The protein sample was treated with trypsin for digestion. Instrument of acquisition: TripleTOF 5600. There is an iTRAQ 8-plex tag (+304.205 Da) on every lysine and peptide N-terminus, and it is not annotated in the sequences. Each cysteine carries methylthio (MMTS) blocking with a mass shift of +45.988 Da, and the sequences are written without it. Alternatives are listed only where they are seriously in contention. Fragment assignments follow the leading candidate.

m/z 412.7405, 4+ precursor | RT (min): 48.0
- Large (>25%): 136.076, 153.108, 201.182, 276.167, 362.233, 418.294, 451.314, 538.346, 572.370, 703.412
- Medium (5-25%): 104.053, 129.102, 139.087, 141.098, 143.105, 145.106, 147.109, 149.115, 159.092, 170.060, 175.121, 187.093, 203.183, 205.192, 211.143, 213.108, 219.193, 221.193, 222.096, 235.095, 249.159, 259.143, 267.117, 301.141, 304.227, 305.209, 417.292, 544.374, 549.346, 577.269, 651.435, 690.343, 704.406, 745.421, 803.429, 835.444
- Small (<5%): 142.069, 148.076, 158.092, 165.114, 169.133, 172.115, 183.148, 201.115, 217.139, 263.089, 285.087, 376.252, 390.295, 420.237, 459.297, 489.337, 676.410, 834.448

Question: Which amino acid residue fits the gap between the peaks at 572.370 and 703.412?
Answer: With a residue mass of 131.040, methionine (M) matches the gap of 131.042.

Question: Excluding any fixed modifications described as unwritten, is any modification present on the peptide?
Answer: Negative.

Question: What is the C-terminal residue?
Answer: K (lysine).

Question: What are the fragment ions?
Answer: 104.053 = immonium M; 136.076 = immonium Y; 183.148 = internal PL-CO; 211.143 = internal PL; 235.095 = internal MM-CO; 263.089 = internal MM; 362.233 = b1; 451.314 = y1; 538.346 = y2; 544.374 = a3; 572.370 = b3; 651.435 = y3; 703.412 = b4; 834.448 = b5

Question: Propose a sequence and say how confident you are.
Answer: GPLMMYISK (confident)